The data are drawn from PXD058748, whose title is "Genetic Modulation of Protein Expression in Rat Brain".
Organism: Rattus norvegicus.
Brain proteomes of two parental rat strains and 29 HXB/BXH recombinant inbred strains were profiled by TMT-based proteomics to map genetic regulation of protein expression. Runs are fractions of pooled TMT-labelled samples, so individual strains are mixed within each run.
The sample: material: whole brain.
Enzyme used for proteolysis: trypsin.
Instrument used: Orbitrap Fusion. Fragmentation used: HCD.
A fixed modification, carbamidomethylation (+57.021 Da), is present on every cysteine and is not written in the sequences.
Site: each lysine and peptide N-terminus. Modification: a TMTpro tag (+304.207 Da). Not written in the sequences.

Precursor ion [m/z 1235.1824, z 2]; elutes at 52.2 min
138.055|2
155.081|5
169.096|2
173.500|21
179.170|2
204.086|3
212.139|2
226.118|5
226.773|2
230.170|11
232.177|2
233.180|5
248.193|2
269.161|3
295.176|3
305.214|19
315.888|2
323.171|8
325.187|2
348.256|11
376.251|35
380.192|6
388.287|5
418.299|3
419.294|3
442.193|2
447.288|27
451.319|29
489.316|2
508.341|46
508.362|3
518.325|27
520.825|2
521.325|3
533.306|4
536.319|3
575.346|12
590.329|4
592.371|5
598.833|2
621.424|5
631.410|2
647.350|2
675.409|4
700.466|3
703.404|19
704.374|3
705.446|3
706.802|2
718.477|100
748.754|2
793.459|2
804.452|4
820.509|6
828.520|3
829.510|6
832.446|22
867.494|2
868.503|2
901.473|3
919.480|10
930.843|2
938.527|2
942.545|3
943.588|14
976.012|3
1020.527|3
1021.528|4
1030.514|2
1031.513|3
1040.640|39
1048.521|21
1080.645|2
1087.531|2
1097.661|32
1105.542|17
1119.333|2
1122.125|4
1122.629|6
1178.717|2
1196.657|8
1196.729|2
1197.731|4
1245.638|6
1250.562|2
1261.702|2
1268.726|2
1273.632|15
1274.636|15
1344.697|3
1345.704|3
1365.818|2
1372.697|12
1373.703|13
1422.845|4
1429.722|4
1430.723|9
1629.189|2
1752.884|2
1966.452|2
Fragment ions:
451.319: y1
508.341: y2
621.424: y3
718.477: y4
943.588: y6
1040.640: y7
1097.661: y8
1196.729: y9
376.251: b1
447.288: b2
518.325: b3
575.346: b4
703.404: b5
832.446: b6
919.480: b7
1048.521: b8
1105.542: b9
1273.632: b11
1372.697: b12
1429.722: b13
700.466: y4-H2O
829.510: y5-NH3
1080.645: y8-NH3
901.473: b7-H2O
1030.514: b8-H2O
1087.531: b9-H2O
348.256: a1
419.294: a2
675.409: a5
804.452: a6
1020.527: a8
1245.638: a11
1344.697: a12
155.081: int(GP)
169.096: int(PA)
226.118: int(PQ)
323.171: int(PPQ)
325.187: int(GPAV)
380.192: int(GPPQ)
533.306: int(PPQPL)
590.329: int(PPQPLG)
305.214: whole tag
1274.636: b11 M+1
1345.704: a12 M+1
1373.703: b12 M+1
Ranked matches: {"AAAGQESEGPAVGPPQPLGK": 0.99}
PTMs: only the fixed ones; Chemical formula: C96[13C]14H179N25[15N]4O34; Theoretical neutral mass: 2468.3520 Da; Error: -0.7 ppm; Intensity explained: 77%; Cleavages seen: 17 of 19; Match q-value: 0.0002; Organism: Rattus norvegicus